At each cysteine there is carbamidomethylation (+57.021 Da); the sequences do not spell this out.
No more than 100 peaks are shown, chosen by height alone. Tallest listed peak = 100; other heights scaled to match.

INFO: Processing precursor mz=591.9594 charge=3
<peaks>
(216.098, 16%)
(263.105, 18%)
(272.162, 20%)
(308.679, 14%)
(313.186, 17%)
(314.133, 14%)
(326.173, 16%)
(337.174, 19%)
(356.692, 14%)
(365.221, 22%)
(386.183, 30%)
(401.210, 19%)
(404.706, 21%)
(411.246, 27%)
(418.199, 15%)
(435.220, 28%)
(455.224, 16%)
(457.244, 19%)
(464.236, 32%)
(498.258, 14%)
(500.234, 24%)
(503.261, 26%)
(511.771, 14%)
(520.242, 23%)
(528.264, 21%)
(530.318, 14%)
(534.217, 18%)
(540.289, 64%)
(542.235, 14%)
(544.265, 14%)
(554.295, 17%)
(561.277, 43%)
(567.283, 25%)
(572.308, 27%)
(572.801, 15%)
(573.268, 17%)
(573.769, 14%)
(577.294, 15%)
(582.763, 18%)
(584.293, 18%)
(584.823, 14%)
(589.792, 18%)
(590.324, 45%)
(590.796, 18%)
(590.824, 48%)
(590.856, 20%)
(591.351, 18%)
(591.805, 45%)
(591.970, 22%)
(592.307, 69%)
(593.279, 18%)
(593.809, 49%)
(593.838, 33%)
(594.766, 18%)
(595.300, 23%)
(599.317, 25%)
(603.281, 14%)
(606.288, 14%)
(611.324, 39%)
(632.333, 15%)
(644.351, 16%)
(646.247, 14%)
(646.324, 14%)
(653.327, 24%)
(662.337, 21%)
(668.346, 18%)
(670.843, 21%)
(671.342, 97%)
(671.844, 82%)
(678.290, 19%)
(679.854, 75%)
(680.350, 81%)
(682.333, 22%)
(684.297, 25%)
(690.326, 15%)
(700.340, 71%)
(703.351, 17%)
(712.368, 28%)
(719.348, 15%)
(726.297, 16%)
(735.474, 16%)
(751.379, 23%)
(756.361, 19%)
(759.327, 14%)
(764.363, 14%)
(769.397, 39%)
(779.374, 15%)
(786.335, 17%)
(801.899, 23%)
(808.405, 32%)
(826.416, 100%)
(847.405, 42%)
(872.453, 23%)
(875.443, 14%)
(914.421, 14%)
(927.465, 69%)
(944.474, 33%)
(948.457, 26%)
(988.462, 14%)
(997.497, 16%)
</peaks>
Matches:
1) TFHTGGVFTGGTAEHVR, probability 99%
Explained intensity: 27%
Backbone bonds with an ion: 9 of 16
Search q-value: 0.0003
Taxon: Arabidopsis thaliana
Precursor neutral mass: 1772.856 Da
Order taken from the database: T1-H3, T4-V7, H15-R17
Peak assignments: {"411.25": "y3", "540.29": "y4", "611.32": "y5", "712.37": "y6", "356.69": "y6 2+", "769.40": "y7", "826.42": "y8", "927.47": "y9", "464.24": "y9 2+", "386.18": "b3", "700.34": "b7", "847.41": "b8", "948.46": "b9", "751.38": "y7-H2O", "808.41": "y8-H2O", "404.71": "y8-H2O 2+", "682.33": "b7-H2O", "573.27": "b12-H2O 2+", "216.10": "internal TGG", "573.77": "b12-H2O 2+ iso1"}

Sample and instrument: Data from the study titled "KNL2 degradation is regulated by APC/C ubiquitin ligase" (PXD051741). Sample organism: Arabidopsis thaliana. Proteins were proteolysed with trypsin. Which instrument? maXis.